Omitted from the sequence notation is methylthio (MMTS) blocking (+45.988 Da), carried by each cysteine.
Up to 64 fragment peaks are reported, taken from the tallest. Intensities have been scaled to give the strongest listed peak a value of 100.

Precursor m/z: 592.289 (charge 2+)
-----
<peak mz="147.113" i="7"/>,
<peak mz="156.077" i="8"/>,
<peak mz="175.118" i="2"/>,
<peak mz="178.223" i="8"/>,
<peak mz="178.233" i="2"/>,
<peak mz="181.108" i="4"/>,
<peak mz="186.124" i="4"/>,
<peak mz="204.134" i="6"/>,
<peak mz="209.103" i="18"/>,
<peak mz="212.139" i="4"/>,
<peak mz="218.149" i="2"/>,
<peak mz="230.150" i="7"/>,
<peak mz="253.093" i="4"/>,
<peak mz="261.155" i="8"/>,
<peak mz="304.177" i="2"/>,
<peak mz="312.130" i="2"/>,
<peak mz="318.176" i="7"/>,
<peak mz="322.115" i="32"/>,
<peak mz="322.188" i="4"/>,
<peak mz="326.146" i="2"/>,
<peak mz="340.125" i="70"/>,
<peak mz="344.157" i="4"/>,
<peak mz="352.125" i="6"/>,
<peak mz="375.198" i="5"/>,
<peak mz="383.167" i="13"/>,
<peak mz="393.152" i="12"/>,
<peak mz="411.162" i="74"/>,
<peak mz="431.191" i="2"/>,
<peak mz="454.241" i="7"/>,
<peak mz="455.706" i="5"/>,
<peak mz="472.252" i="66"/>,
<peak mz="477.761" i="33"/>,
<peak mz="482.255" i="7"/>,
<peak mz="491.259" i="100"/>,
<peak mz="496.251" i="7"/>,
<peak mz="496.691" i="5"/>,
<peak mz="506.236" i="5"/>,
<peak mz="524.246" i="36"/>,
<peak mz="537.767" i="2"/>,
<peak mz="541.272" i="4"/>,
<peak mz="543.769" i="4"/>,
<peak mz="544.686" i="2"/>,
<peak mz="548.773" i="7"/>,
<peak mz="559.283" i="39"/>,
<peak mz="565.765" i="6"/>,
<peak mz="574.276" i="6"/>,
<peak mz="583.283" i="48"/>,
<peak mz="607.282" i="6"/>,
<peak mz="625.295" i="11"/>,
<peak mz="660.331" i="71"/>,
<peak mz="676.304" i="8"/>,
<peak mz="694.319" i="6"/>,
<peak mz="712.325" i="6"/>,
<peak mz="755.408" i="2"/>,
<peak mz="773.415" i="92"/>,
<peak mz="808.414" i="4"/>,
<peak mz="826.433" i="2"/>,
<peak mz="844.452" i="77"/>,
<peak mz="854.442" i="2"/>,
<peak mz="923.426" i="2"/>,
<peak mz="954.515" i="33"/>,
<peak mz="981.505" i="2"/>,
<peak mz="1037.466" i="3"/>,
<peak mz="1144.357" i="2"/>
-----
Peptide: SDHALTSPGGGGK (99%)
Monoisotopic mass: 1182.5629 Da | Intensity explained: 84% | Protein: Nuclear receptor corepressor 2 (Ncor2, Q9WU42) | Position in protein: 2345-2357 | Protein's organism: Mus musculus | Measured neutral mass: 1182.563 Da
Assigned peaks:
-----
<peak mz="147.113" i="7"/> = y1,
<peak mz="156.077" i="8"/> = unassigned,
<peak mz="175.118" i="2"/> = unassigned,
<peak mz="178.223" i="8"/> = unassigned,
<peak mz="178.233" i="2"/> = unassigned,
<peak mz="181.108" i="4"/> = internal-HA-28,
<peak mz="186.124" i="4"/> = y2-18,
<peak mz="204.134" i="6"/> = y2,
<peak mz="209.103" i="18"/> = internal-HA,
<peak mz="212.139" i="4"/> = unassigned,
<peak mz="218.149" i="2"/> = unassigned,
<peak mz="230.150" i="7"/> = unassigned,
<peak mz="253.093" i="4"/> = internal-DH,
<peak mz="261.155" i="8"/> = y3,
<peak mz="304.177" i="2"/> = unassigned,
<peak mz="312.130" i="2"/> = a3,
<peak mz="318.176" i="7"/> = y4,
<peak mz="322.115" i="32"/> = b3-18,
<peak mz="322.188" i="4"/> = internal-HAL,
<peak mz="326.146" i="2"/> = internal-PGGGG,
<peak mz="340.125" i="70"/> = b3,
<peak mz="344.157" i="4"/> = unassigned,
<peak mz="352.125" i="6"/> = unassigned,
<peak mz="375.198" i="5"/> = y5,
<peak mz="383.167" i="13"/> = a4,
<peak mz="393.152" i="12"/> = b4-18,
<peak mz="411.162" i="74"/> = b4,
<peak mz="431.191" i="2"/> = unassigned,
<peak mz="454.241" i="7"/> = unassigned,
<peak mz="455.706" i="5"/> = unassigned,
<peak mz="472.252" i="66"/> = y6,
<peak mz="477.761" i="33"/> = unassigned,
<peak mz="482.255" i="7"/> = y11-18(2+),
<peak mz="491.259" i="100"/> = y11(2+),
<peak mz="496.251" i="7"/> = a5,
<peak mz="496.691" i="5"/> = unassigned,
<peak mz="506.236" i="5"/> = b5-18,
<peak mz="524.246" i="36"/> = b5,
<peak mz="537.767" i="2"/> = unassigned,
<peak mz="541.272" i="4"/> = y7-18,
<peak mz="543.769" i="4"/> = unassigned,
<peak mz="544.686" i="2"/> = unassigned,
<peak mz="548.773" i="7"/> = y12(2+),
<peak mz="559.283" i="39"/> = y7,
<peak mz="565.765" i="6"/> = unassigned,
<peak mz="574.276" i="6"/> = unassigned,
<peak mz="583.283" i="48"/> = precursor-18(2+),
<peak mz="607.282" i="6"/> = b6-18,
<peak mz="625.295" i="11"/> = b6,
<peak mz="660.331" i="71"/> = y8,
<peak mz="676.304" i="8"/> = unassigned,
<peak mz="694.319" i="6"/> = b7-18,
<peak mz="712.325" i="6"/> = b7,
<peak mz="755.408" i="2"/> = y9-18,
<peak mz="773.415" i="92"/> = y9,
<peak mz="808.414" i="4"/> = unassigned,
<peak mz="826.433" i="2"/> = unassigned,
<peak mz="844.452" i="77"/> = y10,
<peak mz="854.442" i="2"/> = unassigned,
<peak mz="923.426" i="2"/> = b10,
<peak mz="954.515" i="33"/> = unassigned,
<peak mz="981.505" i="2"/> = y11,
<peak mz="1037.466" i="3"/> = b12,
<peak mz="1144.357" i="2"/> = unassigned
-----

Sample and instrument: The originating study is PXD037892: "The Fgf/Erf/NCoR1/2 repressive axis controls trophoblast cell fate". Species: Mus musculus. Recorded for this sample: strain: TSGFP trophoblast stem cell line; material: trophoblast stem cells; genotype: Tbl1x-3xFlag overexpression; treatment: PD0325901; dose: 3 µM; extract: anti-FLAG co-immunoprecipitation of nuclear extract, on-bead digest; method: Orbitrap Fusion Lumos. The sample was digested using trypsin. Precursors were fragmented using HCD.